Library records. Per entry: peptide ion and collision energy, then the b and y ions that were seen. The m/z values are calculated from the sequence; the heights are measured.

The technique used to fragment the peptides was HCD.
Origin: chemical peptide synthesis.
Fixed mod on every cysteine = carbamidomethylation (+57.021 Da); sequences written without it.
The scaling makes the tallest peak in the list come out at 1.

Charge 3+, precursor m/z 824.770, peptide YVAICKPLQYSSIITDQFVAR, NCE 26
175.119   0.070 = y1
246.156   0.130 = y2
263.139   0.550 = b2
334.176   0.400 = b3
345.224   0.070 = y3
418.717   0.010 = y7++
447.260   0.100 = b4
475.259   0.050 = y8++
492.293   0.110 = y4
537.294   0.050 = b9++
607.291   0.050 = b5
618.826   0.090 = b10++
620.352   0.230 = y5
662.342   0.070 = b11++
705.858   0.070 = b12++
735.386   0.370 = b6
762.400   0.030 = b13++
836.426   1.000 = y7
869.462   0.050 = y15++
933.510   0.060 = y16++
945.523   0.040 = b8
949.510   0.940 = y8
1013.525   0.180 = y17++
1062.594   0.170 = y9
1070.067   0.100 = y18++
1073.581   0.120 = b9
1105.586   0.540 = y19++
1149.626   0.200 = y10
1155.120   0.020 = y20++
1236.645   0.170 = b10
1323.677   0.030 = b11
1399.722   0.090 = y12
1410.709   0.040 = b12
1523.793   0.040 = b13
1527.780   0.010 = y13
1737.917   0.070 = y15

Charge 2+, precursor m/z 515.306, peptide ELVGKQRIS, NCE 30
106.050   0.040 = y1
219.134   0.010 = y2
243.134   0.620 = b2
316.198   0.060 = y5++
342.202   0.050 = b3
344.709   0.300 = y6++
375.235   0.080 = y3
394.243   0.850 = y7++
399.224   0.030 = b4
406.243   0.140 = b7++
450.785   0.210 = y8++
462.785   0.150 = b8++
503.294   0.380 = y4
631.389   0.130 = y5
655.377   0.020 = b6
688.410   1.000 = y6
787.478   0.500 = y7

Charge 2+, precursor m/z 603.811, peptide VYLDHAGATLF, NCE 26
166.086   0.910 = y1
263.139   0.250 = b2
279.170   0.350 = y2
376.223   0.010 = b3
380.218   0.030 = y3
414.206   0.020 = b8++
464.730   0.140 = b9++
521.272   0.070 = b10++
579.314   0.010 = y6
628.309   0.060 = b5
699.346   0.110 = b6
716.373   0.030 = y7
756.367   0.070 = b7
827.405   0.290 = b8
831.400   0.110 = y8
928.452   1.000 = b9
944.484   0.450 = y9
1041.536   0.460 = b10
1107.547   0.100 = y10

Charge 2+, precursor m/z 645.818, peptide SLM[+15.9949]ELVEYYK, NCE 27
147.113   0.230 = y1
201.123   0.550 = b2
310.176   0.330 = y2
348.159   0.270 = b3
473.239   0.390 = y3
477.201   0.250 = b4
545.760   1.000 = y8++
590.285   0.150 = b5
602.282   0.700 = y4
689.354   0.050 = b6
701.350   0.820 = y5
814.435   0.630 = y6
818.396   0.040 = b7
943.477   0.920 = y7
981.460   0.020 = b8
1090.513   0.830 = y8

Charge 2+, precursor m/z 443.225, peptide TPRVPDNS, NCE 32
106.050   0.280 = y1
199.108   0.060 = b2
220.093   0.130 = y2
333.682   0.050 = b6++
355.209   0.300 = b3
432.173   0.070 = y4
454.277   0.530 = b4
666.357   1.000 = b6
687.342   0.110 = y6
780.400   0.270 = b7
784.395   0.160 = y7

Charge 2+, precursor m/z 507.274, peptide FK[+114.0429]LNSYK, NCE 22
147.113   0.220 = y1
310.176   0.090 = y2
390.214   0.360 = b2
397.208   0.100 = y3
433.740   0.130 = y6++
503.298   0.120 = b3
511.251   0.230 = y4
617.341   0.060 = b4
624.335   1.000 = y5
704.373   0.090 = b5
866.473   0.140 = y6
867.436   0.190 = b6

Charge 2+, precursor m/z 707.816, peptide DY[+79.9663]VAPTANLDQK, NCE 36
147.113   0.030 = y1
275.171   0.060 = y2
359.064   1.000 = b2
390.198   0.060 = y3
443.735   0.020 = y8++
458.132   0.270 = b3
479.254   0.010 = y9++
503.282   0.050 = y4
529.169   0.020 = b4
617.325   0.050 = y5
688.362   0.070 = y6
789.410   0.050 = y7
886.463   0.330 = y8
957.500   0.110 = y9
1056.568   0.030 = y10

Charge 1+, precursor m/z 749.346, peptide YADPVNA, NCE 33
204.098   0.690 = y2
235.108   0.170 = b2
303.166   0.110 = y3
350.135   1.000 = b3
400.219   0.910 = y4
447.187   0.390 = b4
515.246   0.100 = y5
546.256   0.320 = b5
660.299   0.080 = b6

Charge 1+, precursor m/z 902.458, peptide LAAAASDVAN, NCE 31
133.061   0.080 = y1
185.128   0.230 = b2
204.098   0.150 = y2
256.166   0.750 = b3
303.166   0.100 = y3
327.203   1.000 = b4
398.240   0.860 = b5
485.272   0.200 = b6
505.225   0.070 = y5
600.299   0.930 = b7
699.367   0.460 = b8
770.404   0.150 = b9

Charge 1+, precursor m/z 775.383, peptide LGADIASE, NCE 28
148.060   0.027 = y1
171.113   0.067 = b2
235.092   0.107 = y2
242.150   0.053 = b3
306.130   0.080 = y3
357.177   1.000 = b4
419.214   0.133 = y4
470.261   0.613 = b5
534.241   0.040 = y5
541.298   0.547 = b6
628.330   0.107 = b7

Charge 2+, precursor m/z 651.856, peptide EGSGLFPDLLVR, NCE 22
175.119   0.040 = y1
187.071   0.010 = b2
274.103   0.030 = b3
274.187   0.040 = y2
331.125   0.030 = b4
356.721   0.010 = y6++
387.271   0.040 = y3
430.255   0.050 = y7++
444.209   0.180 = b5
500.355   0.030 = y4
558.824   0.030 = y10++
591.277   0.170 = b6
615.382   0.020 = y5
712.435   1.000 = y6
859.504   0.560 = y7
972.588   0.040 = y8
1029.609   0.050 = y9
1116.641   0.010 = y10

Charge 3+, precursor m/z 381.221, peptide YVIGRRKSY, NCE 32
182.081   0.040 = y1
263.139   0.020 = b2
269.113   0.020 = y2
383.720   0.090 = y6++
397.208   0.020 = y3
437.275   0.010 = b7++
440.262   0.930 = y7++
480.791   0.050 = b8++
489.796   1.000 = y8++
553.309   0.020 = y4

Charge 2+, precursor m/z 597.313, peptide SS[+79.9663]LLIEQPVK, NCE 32
147.113   0.150 = y1
246.181   0.030 = y2
255.038   0.050 = b2
343.234   0.510 = y3
357.213   0.010 = y6++
368.122   0.060 = b3
413.755   0.020 = y7++
471.293   0.120 = y4
481.206   0.020 = b4
600.335   0.550 = y5
713.419   1.000 = y6
826.503   0.650 = y7
939.587   0.050 = y8